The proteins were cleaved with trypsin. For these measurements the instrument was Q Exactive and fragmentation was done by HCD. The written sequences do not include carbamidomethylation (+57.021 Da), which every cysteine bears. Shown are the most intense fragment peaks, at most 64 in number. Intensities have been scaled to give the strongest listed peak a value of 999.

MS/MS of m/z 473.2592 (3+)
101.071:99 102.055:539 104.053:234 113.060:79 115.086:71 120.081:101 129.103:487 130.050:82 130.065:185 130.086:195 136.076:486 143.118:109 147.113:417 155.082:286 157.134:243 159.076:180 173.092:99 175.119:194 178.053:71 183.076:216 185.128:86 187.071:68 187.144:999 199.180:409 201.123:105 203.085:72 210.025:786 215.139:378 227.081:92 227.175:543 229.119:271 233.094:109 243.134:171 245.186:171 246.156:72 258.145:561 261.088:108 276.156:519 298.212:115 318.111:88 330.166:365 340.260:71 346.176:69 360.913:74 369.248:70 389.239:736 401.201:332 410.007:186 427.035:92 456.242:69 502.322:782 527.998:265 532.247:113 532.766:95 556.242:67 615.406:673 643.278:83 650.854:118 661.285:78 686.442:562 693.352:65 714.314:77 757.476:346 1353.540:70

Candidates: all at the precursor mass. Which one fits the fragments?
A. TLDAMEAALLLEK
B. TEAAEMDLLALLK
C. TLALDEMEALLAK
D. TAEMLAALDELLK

Pick A, TLDAMEAALLLEK.

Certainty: very strong, 99%
Peak annotations:
102.055: immonium E
104.053: immonium M
129.103: y1-18
130.086: y1-17
147.113: y1
157.134: internal-AL-28
159.076: internal-DA-28
185.128: internal-AL
187.071: internal-DA
187.144: a2
199.180: internal-LL-28
201.123: internal-LD-28
203.085: internal-AM
215.139: b2
227.175: internal-LL
229.119: internal-LD
233.094: internal-ME-28
243.134: internal-LE
258.145: y2-18
261.088: internal-ME
276.156: y2
298.212: internal-ALL
318.111: internal-DAM
330.166: b3
340.260: internal-LLL
369.248: internal-AALL
389.239: y3
401.201: b4
502.322: y4
532.247: b5
615.406: y5
643.278: b6-18
661.285: b6
686.442: y6
714.314: b7-18
757.476: y7